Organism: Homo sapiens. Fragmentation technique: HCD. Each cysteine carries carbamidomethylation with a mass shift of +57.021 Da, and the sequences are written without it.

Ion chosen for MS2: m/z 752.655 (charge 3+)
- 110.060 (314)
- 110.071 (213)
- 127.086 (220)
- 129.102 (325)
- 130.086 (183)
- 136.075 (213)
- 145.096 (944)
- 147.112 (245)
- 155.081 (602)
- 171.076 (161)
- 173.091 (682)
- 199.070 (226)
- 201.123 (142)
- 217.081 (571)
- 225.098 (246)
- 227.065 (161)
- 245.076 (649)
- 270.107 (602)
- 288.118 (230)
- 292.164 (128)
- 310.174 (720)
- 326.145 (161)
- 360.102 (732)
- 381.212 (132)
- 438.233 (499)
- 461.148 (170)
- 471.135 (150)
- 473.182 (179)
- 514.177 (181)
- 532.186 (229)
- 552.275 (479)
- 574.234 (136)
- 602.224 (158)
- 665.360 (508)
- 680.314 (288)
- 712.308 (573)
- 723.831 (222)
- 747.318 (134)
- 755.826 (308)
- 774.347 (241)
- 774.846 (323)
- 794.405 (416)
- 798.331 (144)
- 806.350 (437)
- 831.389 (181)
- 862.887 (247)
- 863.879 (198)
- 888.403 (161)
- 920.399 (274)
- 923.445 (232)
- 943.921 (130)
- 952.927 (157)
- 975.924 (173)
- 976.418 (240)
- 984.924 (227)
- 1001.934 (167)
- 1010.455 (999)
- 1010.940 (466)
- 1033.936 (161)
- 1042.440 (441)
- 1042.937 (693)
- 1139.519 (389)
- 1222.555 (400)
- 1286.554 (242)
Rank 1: ATDEDITSHM(ox)ESEELNGAYK - 0.99
Formula: C92H142N24O40S
Bond coverage: 17 of 19
Protein match: Osteopontin (SPP1, P10451)
Protein's organism: Homo sapiens
Observed mass: 2254.943 Da
Order not shown by the fragments: A1-T2, E11-S12
Assigned peaks: 145.10: a2, 360.10: int(DED), 310.17: y2, 1042.94: y18++ 13C, 173.09: b2, 245.08: int(DE), 155.08: b2-H2O, 270.11: b3-H2O, 712.31: y12++, 217.08: int(TD), 665.36: y6, 438.23: y4, 552.28: y5, 1042.44: y18++, 806.35: y14++, 794.41: y7, 1222.56: y11-CH4SO, 1139.52: y10, 129.10: y1-H2O, 774.85: y14-CH4SO++ 13C, 755.83: y13++, 680.31: y12-CH4SO++, 920.40: y16++, 862.89: y15++, 225.10: int(SH), 147.11: y1, 1286.55: y11, 774.35: y14-CH4SO++, 976.42: y17-NH3++, 923.45: y8, 288.12: b3, 532.19: b5, 984.92: y17++, 199.07: int(TD-H2O), 136.08: Imm-Y, 110.07: Imm-H, 130.09: y1-NH3, 514.18: b5-H2O, 473.18: int(TSHM(ox)), 975.92: y17-H2O++, 461.15: int(TDED), 227.07: int(DE-H2O), 326.15: int(TSH), 888.40: y16-CH4SO++, 952.93: y17-CH4SO++, 747.32: y13-NH3++, 381.21: y3, 292.16: y2-H2O